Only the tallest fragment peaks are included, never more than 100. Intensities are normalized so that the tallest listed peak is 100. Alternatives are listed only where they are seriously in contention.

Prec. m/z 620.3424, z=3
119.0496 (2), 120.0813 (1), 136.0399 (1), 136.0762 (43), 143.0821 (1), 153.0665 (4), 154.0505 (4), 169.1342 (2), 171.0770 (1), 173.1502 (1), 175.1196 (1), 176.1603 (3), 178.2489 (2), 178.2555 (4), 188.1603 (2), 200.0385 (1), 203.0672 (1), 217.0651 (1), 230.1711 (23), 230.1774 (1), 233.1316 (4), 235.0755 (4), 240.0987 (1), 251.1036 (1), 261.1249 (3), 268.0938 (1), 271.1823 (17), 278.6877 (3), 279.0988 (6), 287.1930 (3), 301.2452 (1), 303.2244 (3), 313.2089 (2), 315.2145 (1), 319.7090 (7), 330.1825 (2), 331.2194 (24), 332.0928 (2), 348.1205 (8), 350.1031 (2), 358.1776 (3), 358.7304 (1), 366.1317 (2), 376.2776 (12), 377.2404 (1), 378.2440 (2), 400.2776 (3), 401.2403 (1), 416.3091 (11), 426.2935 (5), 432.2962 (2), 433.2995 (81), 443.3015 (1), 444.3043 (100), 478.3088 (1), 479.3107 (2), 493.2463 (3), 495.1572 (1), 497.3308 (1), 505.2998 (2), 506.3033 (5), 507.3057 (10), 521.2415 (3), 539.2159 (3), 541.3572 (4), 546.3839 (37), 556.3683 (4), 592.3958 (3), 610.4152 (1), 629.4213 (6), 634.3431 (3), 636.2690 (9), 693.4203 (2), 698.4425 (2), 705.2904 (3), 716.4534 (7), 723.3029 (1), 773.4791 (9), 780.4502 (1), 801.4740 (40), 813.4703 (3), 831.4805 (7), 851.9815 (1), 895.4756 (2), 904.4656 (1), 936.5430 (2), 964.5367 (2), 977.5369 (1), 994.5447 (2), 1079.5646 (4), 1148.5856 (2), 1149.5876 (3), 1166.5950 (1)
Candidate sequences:
1) [+229.1629]-TIPPYYDSM[+15.9949]IGK[+229.1629], probability 99%
Mass error: +5.5 ppm | Matched intensity: 79% | Backbone bonds with an ion: 10 of 11 | Organism: Desulfitobacterium hafniense | Peptide ends: one end was not made by the enzyme
What each peak is:
- y1, 376.2776
- y2, 433.2995
- y3, 546.3839
- y4, 693.4203
- y5, 780.4502
- y6, 895.4756
- b1, 331.2194
- b2, 444.3043
- b3, 541.3572
- b5, 801.4740
- b6, 964.5367
- b7, 1079.5646
- b8, 1166.5950
- y4-CH4SO, 629.4213
- y5-CH4SO, 716.4534
- y6-CH4SO, 831.4805
- y7-CH4SO, 994.5447
- b2-H2O, 426.2935
- b8-H2O, 1148.5856
- a1, 303.2244
- a2, 416.3091
- a5, 773.4791
- a6, 936.5430
- internal DS, 203.0672
- internal SM[+15.9949]-H2O, 217.0651
- internal PY-CO, 233.1316
- internal SM[+15.9949], 235.0755
- internal YD-CO, 251.1036
- internal PY, 261.1249
- internal YD, 279.0988
- internal DSM[+15.9949]-H2O, 332.0928
- internal YDS-H2O, 348.1205
- internal DSM[+15.9949], 350.1031
- internal PPY, 358.1776
- internal YDS, 366.1317
- internal PPYY, 521.2415
- internal PYYD, 539.2159
- internal PPYYD, 636.2690
- internal PPYYDS, 723.3029
- imm(Y), 136.0762
- cleaved tag, 230.1711
- b8-H2O iso1, 1149.5876

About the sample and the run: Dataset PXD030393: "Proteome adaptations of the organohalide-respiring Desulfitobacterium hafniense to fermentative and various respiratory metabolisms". Source organism: Desulfitobacterium hafniense DCB-2. Sample conditions: strain: DCB-2; material: cells; extract: OFF-Gel peptide fraction; fraction: 06. Proteolysis was carried out with trypsin. Instrument: Orbitrap Fusion Lumos (fragmentation by HCD).